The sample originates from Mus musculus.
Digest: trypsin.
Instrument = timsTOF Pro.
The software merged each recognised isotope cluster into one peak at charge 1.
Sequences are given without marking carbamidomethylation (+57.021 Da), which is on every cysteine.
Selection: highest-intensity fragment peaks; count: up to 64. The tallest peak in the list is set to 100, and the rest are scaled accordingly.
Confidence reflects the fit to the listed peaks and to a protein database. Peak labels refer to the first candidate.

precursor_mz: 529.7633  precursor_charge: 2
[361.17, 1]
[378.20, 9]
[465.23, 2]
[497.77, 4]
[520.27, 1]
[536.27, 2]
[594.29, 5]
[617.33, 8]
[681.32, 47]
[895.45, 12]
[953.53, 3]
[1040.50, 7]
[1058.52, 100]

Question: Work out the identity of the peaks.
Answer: [(361.17, "b2-NH3"), (378.20, "b2"), (465.23, "b3"), (497.77, "parent-CH4SO 2+"), (536.27, "b4"), (594.29, "y6"), (617.33, "y7-CH4SO"), (681.32, "y7"), (895.45, "y8"), (1058.52, "parent")]

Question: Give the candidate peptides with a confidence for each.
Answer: YK[+86.0368]SAAM[+15.9949]ASK
P(correct): 90%